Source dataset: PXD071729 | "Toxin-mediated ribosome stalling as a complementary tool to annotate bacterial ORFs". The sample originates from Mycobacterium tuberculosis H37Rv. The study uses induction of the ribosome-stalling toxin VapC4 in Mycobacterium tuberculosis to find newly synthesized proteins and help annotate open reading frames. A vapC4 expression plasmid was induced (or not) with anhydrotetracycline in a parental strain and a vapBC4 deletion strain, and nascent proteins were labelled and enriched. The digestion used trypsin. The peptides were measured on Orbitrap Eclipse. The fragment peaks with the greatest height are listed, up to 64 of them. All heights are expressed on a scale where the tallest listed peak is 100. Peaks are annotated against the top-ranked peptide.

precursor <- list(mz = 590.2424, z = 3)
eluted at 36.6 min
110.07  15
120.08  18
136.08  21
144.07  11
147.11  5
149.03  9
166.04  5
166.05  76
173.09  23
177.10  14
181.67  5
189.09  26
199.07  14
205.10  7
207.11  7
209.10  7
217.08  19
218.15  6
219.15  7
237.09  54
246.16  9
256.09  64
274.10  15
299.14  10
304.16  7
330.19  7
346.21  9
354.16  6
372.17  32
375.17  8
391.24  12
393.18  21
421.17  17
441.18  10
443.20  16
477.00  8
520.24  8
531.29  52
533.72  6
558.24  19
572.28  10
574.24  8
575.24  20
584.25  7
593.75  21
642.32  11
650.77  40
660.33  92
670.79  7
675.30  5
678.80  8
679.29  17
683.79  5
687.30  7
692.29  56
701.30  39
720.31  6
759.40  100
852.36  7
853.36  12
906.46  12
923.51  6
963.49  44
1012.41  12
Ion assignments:
- 166.05: y1
- 692.29: b13-H2O^2
- 237.09: y2
- 650.77: b12^2
- 701.30: b13^2
- 372.17: b3
- 173.09: y2-CH4SO
- 136.08: Y immonium
- 593.75: b11^2
- 558.24: b10^2
- 443.20: b4
- 110.07: H immonium
- 574.24: b5
- 584.25: precursor-H2O^3
- 207.11: a2
- 354.16: b3-H2O
Ranked matches: {"AYHAMSSTHEANTMAM[Oxidation]": "99%"}
PTMs: oxidation on M16
Elemental formula: C71H109N21O26S3
Monoisotopic mass: 1767.7015 Da
Intensity explained: 35%
Bond coverage: 9 of 15
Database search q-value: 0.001
From protein: ESAT-6-like protein EsxH (esxH, P9WNK3)
Protein's organism: Mycobacterium tuberculosis
Measured neutral mass: 1767.705 Da
Specificity: one end was not made by the enzyme
Order not fixed by the main ion series: A1-H3, S6-E10